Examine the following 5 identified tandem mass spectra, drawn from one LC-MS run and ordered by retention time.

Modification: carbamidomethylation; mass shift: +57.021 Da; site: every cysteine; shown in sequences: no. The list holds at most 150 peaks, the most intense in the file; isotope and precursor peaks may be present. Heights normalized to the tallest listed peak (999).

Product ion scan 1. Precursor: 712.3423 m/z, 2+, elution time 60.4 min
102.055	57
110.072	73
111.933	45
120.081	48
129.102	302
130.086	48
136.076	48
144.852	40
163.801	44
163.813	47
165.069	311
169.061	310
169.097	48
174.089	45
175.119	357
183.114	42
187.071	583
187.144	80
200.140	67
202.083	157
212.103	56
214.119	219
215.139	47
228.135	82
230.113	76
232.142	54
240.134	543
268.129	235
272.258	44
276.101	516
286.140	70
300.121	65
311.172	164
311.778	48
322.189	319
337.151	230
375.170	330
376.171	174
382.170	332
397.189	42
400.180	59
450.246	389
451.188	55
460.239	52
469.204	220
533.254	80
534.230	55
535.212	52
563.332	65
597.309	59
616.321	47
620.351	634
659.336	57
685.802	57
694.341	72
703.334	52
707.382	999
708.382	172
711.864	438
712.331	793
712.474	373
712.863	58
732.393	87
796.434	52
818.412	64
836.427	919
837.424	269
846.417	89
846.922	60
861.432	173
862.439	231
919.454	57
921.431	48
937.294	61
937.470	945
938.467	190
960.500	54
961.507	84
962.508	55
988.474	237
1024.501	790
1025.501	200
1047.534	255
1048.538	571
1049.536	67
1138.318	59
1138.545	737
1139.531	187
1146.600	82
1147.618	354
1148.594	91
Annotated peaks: 175.12 (y_1 +R) | 322.19 (y_2 +F) | 450.25 (y_3 +Q) | 563.33 (y_4 +L) | 620.35 (y_5 +G) | 707.38 (y_6 +S) | 836.43 (y_7 +E) | 937.47 (y_8 +T) | 1024.50 (y_9 +S) | 1138.55 (y_10 +N) | 187.07 (b_2 +EG) | 286.14 (b_3 +V) | 400.18 (b_4 +N) | 818.41 (y_7-18) | 919.45 (y_8-18) | 460.24 (y_8-18^2) | 169.06 (b_2-18) | 268.13 (b_3-18) | 382.17 (b_4-18) | 469.20 (b_5-18) | 102.06 (a_1) | 703.33 (parent-18^2) | 174.09 (internal-NS-28) | 202.08 (internal-NS) | 214.12 (internal-VN) | 120.08 (immonium F) | 708.38 (y_6 13C) | 837.42 (y_7 13C) | 938.47 (y_8 13C) | 1025.50 (y_9 13C)
Match: EGVNSTESGLQFR (prob. 0.99)
Modifications: none
Precursor error: -2.7 ppm
Cleavages seen: 11 of 12
Species: Escherichia coli
Order not shown by the fragments: E1-G2

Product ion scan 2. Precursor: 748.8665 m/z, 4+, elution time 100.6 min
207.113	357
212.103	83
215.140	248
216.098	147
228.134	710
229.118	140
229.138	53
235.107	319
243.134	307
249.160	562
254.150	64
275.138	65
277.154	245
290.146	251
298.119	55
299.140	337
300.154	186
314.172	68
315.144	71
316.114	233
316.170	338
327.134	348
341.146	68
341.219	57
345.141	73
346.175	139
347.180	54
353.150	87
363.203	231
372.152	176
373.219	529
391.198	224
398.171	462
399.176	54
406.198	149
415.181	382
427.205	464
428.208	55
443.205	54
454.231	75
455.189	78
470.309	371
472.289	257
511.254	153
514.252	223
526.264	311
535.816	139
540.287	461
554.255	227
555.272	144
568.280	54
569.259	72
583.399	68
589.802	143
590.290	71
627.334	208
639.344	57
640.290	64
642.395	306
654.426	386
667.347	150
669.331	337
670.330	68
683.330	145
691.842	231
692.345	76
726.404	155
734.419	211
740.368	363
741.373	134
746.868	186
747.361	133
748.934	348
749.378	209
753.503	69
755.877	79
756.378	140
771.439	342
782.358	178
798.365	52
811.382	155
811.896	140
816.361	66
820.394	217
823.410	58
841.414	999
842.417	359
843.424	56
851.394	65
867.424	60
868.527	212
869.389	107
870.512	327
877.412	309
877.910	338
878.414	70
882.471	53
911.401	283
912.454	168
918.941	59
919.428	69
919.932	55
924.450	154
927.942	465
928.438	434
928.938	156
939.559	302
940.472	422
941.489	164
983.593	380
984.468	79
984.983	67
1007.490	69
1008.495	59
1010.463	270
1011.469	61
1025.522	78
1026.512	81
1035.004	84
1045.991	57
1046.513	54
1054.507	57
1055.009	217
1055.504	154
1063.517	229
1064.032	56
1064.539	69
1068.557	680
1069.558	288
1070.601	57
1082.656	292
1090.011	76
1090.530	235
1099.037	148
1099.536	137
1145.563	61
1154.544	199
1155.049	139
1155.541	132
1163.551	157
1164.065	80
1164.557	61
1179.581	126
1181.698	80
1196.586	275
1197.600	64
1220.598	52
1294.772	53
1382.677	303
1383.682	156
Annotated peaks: 290.15 (y_2 +DR) | 427.21 (y_3 +H) | 540.29 (y_4 +L) | 669.33 (y_5 +E) | 740.37 (y_6 +A) | 841.41 (y_7 +T) | 940.47 (y_8 +V) | 314.17 (y_8^3) | 1068.56 (y_9 +Q) | 1196.59 (y_10 +Q) | 1382.68 (y_11 +W) | 691.84 (y_11^2) | 755.88 (y_12^2 +Q) | 820.39 (y_13^2 +E) | 877.41 (y_14^2 +N) | 927.94 (y_15^2 +T) | 984.47 (y_16^2 +L) | 1035.00 (y_17^2 +T) | 1063.52 (y_18^2 +G) | 1099.04 (y_19^2 +A) | 1163.55 (y_20^2 +E) | 228.13 (b_3 +GVA) | 391.20 (b_4 +Y) | 554.26 (b_5 +Y) | 667.35 (b_6 +I) | 867.42 (b_8 +EA) | 924.45 (b_9 +G) | 823.41 (y_7-18) | 526.26 (y_9-17^2) | 1179.58 (y_10-17) | 589.80 (y_10-18^2) | 590.29 (y_10-17^2) | 683.33 (y_11-17^2) | 746.87 (y_12-18^2) | 811.38 (y_13-18^2) | 811.90 (y_13-17^2) | 918.94 (y_15-18^2) | 919.43 (y_15-17^2) | 1054.51 (y_18-18^2) | 1055.01 (y_18-17^2) | 1090.01 (y_19-18^2) | 1090.53 (y_19-17^2) | 1154.54 (y_20-18^2) | 1007.49 (b_10-18) | 363.20 (a_4) | 207.11 (internal-AY-28) | 215.14 (internal-TL) | 216.10 (internal-TN) | 235.11 (internal-AY) | 243.13 (internal-IE) | 249.16 (internal-YI-28) | 277.15 (internal-YI) | 299.14 (internal-YY-28) | 315.14 (internal-QW) | 327.13 (internal-YY) | 345.14 (internal-TNE) | 372.15 (internal-NEQ) | 398.17 (internal-AYY) | 406.20 (internal-YIE) | 443.21 (internal-QWQ) | 511.25 (internal-AYYI) | 569.26 (internal-YYIE) | 229.14 (b_3 13C) | 399.18 (internal-AYY 13C) | 428.21 (y_3 13C) | 670.33 (y_5 13C) | 692.35 (y_11^2 13C) | 741.37 (y_6 13C) | 756.38 (y_12^2 13C) | 842.42 (y_7 13C) | 877.91 (y_14^2 13C) | 878.41 (y_14^2 13C2) | 919.93 (y_15-17^2 13C) | 928.44 (y_15^2 13C) | 928.94 (y_15^2 13C2) | 1008.50 (b_10-18 13C) | 1055.50 (y_18-17^2 13C) | 1069.56 (y_9 13C) | 1099.54 (y_19^2 13C) | 1155.05 (y_20-18^2 13C) | 1155.54 (y_20-18^2 13C2) | 1383.68 (y_11 13C)
Match: GVAYYIEAGTLTNEQWQQVTAELHDR (prob. 0.99)
Modifications: none
Precursor error: +0.2 ppm
Cleavages seen: 22 of 25
Species: Escherichia coli
Order not shown by the fragments: G1-A3, D25-R26
Further peaks fit a co-eluting peptide: MALLEADVALPVVR [z=2] - 316.17 (b_3) | 470.31 (y_4) | 654.43 (y_6) | 753.50 (y_7) | 843.42 (b_8) | 868.53 (y_8) | 939.56 (y_9) | 1294.77 (y_12)

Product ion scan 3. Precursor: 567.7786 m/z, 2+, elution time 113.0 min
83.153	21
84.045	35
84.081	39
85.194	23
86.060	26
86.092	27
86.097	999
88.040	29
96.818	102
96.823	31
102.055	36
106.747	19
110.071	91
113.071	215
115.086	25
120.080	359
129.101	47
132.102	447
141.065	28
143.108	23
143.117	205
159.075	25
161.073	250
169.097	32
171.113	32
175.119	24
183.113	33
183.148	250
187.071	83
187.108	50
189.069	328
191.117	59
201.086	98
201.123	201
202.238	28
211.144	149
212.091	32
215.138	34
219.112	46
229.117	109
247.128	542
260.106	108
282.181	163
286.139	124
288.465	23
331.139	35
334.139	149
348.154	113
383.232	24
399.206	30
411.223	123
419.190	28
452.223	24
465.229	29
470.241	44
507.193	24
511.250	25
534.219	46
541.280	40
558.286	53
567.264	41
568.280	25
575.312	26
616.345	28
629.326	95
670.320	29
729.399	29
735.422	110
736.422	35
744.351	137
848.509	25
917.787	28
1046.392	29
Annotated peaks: 132.10 (y_1 +L) | 247.13 (y_2 +D) | 465.23 (y_4 +FA) | 189.07 (b_2 +GM) | 260.11 (b_3 +A) | 470.24 (b_5 +PI) | 541.28 (b_6 +A) | 670.32 (b_7 +E) | 229.12 (y_2-18) | 161.07 (a_2) | 159.08 (internal-AD-28) | 169.10 (internal-AP) | 183.15 (internal-PI-28) | 187.07 (internal-AD) | 191.12 (internal-FA-28) | 201.09 (internal-AE) | 211.14 (internal-PI) | 219.11 (internal-FA) | 282.18 (internal-API) | 334.14 (internal-FAD) | 348.15 (internal-AEF) | 411.22 (internal-PIAE) | 419.19 (internal-AEFA) | 558.29 (internal-PIAEF) | 629.33 (internal-PIAEFA) | 84.05 (immonium E-18) | 86.10 (immonium L/I) | 88.04 (immonium D) | 102.06 (immonium E) | 120.08 (immonium F)
Match: GMAPIAEFADL (prob. 0.99)
Modifications: none
Precursor error: -0.0 ppm
Cleavages seen: 7 of 10
Species: Escherichia coli
Order not shown by the fragments: G1-M2, P4-I5, F8-A9

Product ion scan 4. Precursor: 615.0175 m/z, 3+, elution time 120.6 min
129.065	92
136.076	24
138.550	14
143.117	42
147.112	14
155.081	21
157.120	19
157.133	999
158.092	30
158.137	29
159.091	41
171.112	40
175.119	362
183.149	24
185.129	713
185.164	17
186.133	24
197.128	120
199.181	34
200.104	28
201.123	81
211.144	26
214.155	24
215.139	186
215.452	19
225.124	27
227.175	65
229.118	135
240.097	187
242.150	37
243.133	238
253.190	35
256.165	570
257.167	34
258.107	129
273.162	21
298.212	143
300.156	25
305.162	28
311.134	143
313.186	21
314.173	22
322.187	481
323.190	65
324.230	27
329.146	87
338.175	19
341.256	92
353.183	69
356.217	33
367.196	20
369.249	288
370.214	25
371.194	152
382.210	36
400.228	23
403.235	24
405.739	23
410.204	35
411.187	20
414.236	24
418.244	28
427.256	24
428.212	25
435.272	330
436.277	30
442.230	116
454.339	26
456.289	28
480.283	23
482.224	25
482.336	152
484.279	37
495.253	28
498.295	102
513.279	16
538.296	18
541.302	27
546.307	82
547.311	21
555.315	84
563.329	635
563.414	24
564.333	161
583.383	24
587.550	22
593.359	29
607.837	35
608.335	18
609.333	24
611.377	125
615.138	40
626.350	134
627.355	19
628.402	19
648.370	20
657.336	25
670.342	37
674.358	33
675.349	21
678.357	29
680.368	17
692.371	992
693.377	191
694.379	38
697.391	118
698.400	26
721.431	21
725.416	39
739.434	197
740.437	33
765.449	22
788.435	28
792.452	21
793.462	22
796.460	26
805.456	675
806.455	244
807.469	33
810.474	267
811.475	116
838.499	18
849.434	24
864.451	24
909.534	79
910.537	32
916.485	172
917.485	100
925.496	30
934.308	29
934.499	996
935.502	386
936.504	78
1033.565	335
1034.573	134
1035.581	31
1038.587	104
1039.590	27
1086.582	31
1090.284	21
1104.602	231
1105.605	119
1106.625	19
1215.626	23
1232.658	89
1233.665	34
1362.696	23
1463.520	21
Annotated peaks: 175.12 (y_1 +R) | 322.19 (y_2 +F) | 435.27 (y_3 +L) | 563.33 (y_4 +Q) | 692.37 (y_5 +E) | 805.46 (y_6 +I) | 403.24 (y_6^2) | 934.50 (y_7 +E) | 1033.57 (y_8 +V) | 1104.60 (y_9 +A) | 1232.66 (y_10 +Q) | 185.13 (b_2 +AL) | 256.17 (b_3 +A) | 369.25 (b_4 +L) | 482.34 (b_5 +L) | 611.38 (b_6 +E) | 739.43 (b_7 +Q) | 810.47 (b_8 +A) | 909.53 (b_9 +V) | 1038.59 (b_10 +E) | 158.09 (y_1-17) | 305.16 (y_2-17) | 418.24 (y_3-17) | 546.31 (y_4-17) | 674.36 (y_5-18) | 675.35 (y_5-17) | 338.18 (y_5-17^2) | 788.44 (y_6-17) | 916.49 (y_7-18) | 1215.63 (y_10-17) | 593.36 (b_6-18) | 157.13 (a_2) | 341.26 (a_4) | 454.34 (a_5) | 583.38 (a_6) | 143.12 (internal-AV-28) | 171.11 (internal-AV) | 199.18 (internal-LL-28) | 200.10 (internal-QA) | 201.12 (internal-VE-28) | 214.16 (internal-QL-28) | 215.14 (internal-LE-28) | 225.12 (internal-LE-18) | 227.18 (internal-LL) | 229.12 (internal-VE) | 240.10 (internal-EQ-18) | 242.15 (internal-QL) | 243.13 (internal-LE) | 258.11 (internal-EQ) | 298.21 (internal-LAL) | 300.16 (internal-AVE) | 311.13 (internal-EQA-18) | 329.15 (internal-EQA) | 353.18 (internal-LEQ-18) | 356.22 (internal-LLE) | 371.19 (internal-LEQ) | 427.26 (internal-ALLE) | 428.21 (internal-EQAV) | 442.23 (internal-LEQA) | 484.28 (internal-LLEQ) | 158.14 (a_2 13C) | 186.13 (b_2 13C) | 257.17 (b_3 13C) | 323.19 (y_2 13C) | 436.28 (y_3 13C) | 547.31 (y_4-17 13C) | 564.33 (y_4 13C) | 693.38 (y_5 13C) | 694.38 (y_5 13C2) | 740.44 (b_7 13C) | 806.46 (y_6 13C) | 811.48 (b_8 13C) | 910.54 (b_9 13C) | 917.49 (y_7-18 13C) | 935.50 (y_7 13C) | 936.50 (y_7 13C2) | 1034.57 (y_8 13C) | 1035.58 (y_8 13C2) | 1039.59 (b_10 13C) | 1105.61 (y_9 13C) | 1233.67 (y_10 13C)
Match: ALALLEQAVEIEQLFR (prob. 0.99)
Modifications: none
Precursor error: +3.0 ppm
Cleavages seen: 14 of 15
Species: Escherichia coli
Order not shown by the fragments: A1-L2

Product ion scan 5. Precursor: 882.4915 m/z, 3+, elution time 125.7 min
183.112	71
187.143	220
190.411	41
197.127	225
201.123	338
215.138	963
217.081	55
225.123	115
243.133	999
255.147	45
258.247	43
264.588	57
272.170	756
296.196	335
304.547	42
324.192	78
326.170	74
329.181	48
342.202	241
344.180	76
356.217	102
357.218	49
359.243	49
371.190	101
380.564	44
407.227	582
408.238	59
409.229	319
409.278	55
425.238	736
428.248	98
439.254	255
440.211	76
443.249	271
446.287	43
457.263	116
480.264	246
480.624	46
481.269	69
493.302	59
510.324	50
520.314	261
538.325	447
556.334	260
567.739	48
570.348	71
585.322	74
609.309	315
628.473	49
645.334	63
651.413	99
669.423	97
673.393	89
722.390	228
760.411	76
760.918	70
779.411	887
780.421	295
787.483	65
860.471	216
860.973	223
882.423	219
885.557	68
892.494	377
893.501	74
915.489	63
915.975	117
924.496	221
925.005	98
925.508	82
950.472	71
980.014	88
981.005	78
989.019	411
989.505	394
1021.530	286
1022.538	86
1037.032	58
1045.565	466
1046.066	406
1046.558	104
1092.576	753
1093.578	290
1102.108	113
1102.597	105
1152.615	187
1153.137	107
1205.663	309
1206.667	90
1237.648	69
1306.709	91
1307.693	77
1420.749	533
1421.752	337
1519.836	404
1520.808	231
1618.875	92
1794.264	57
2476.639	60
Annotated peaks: 272.17 (y_2 +PR) | 409.23 (y_3 +H) | 480.26 (y_4 +A) | 609.31 (y_5 +E) | 722.39 (y_6 +I) | 779.41 (y_7 +G) | 892.49 (y_8 +L) | 1021.53 (y_9 +E) | 1092.58 (y_10 +A) | 1205.66 (y_11 +L) | 1306.71 (y_12 +T) | 1420.75 (y_13 +N) | 1519.84 (y_14 +V) | 760.41 (y_14^2) | 1618.88 (y_15 +V) | 860.47 (y_16^2 +T) | 924.50 (y_17^2 +Q) | 989.02 (y_18^2 +E) | 1045.57 (y_19^2 +L) | 1102.11 (y_20^2 +L) | 1152.62 (y_21^2 +T) | 243.13 (b_2 +EL) | 342.20 (b_3 +V) | 443.25 (b_4 +T) | 556.33 (b_5 +L) | 669.42 (b_6 +L) | 255.15 (y_2-17) | 645.33 (y_12-17^2) | 915.49 (y_17-18^2) | 915.98 (y_17-17^2) | 980.01 (y_18-18^2) | 1037.03 (y_19-17^2) | 225.12 (b_2-18) | 324.19 (b_3-18) | 425.24 (b_4-18) | 538.33 (b_5-18) | 651.41 (b_6-18) | 215.14 (a_2) | 183.11 (internal-VT-18) | 201.12 (internal-VT) | 329.18 (internal-QTV) | 356.22 (internal-LLE) | 371.19 (internal-LEQ) | 428.25 (internal-QTVV) | 457.26 (internal-TLLE) | 357.22 (internal-LLE 13C) | 481.27 (y_4 13C) | 760.92 (y_14^2 13C) | 780.42 (y_7 13C) | 860.97 (y_16^2 13C) | 893.50 (y_8 13C) | 925.01 (y_17^2 13C) | 925.51 (y_17^2 13C2) | 1022.54 (y_9 13C) | 1046.07 (y_19^2 13C) | 1046.56 (y_19^2 13C2) | 1093.58 (y_10 13C) | 1206.67 (y_11 13C) | 1421.75 (y_13 13C)
Match: ELVTLLEQTVVNTLAELGIEAHPR (prob. 0.99)
Modifications: none
Precursor error: +3.4 ppm
Cleavages seen: 21 of 23
Species: Escherichia coli
Order not shown by the fragments: E1-L2, P23-R24

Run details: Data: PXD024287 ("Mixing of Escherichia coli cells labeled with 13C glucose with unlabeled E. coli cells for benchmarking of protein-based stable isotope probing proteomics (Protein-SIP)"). Sample origin: Escherichia coli. Proteins were proteolysed with trypsin. The measurements used Q Exactive Plus as the mass spectrometer and HCD for fragmentation.